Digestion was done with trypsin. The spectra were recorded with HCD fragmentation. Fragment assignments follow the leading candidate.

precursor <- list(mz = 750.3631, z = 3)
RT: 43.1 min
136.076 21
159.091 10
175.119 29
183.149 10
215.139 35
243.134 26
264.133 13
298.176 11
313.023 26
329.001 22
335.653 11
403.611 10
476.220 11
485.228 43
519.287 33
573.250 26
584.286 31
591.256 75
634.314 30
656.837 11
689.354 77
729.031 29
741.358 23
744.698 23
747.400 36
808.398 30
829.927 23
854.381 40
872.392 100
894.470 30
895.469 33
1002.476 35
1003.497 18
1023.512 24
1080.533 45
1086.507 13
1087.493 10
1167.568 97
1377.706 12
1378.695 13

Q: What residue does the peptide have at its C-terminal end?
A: Arginine, symbol R.

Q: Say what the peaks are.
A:
y1	175.119
int. SPL	298.176
b6-H2O²⁺	335.653
b9-H2O²⁺	476.220
b9²⁺	485.228
y4	519.287
b5-H2O	573.250
y10²⁺	584.286
b5	591.256
y5	634.314
y12²⁺	689.354
precursor-CH4SO³⁺	729.031
precursor-NH3³⁺	744.698
y6	747.400
b15²⁺	808.398
y15²⁺	829.927
b8-H2O	854.381
b8	872.392
y7	894.470
y7+i	895.469
y8	1023.512
y9	1080.533
y10	1167.568
y12	1377.706

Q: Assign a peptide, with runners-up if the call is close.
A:
#1 REM(ox)ASPPSPLSGEFLDTKDR 99%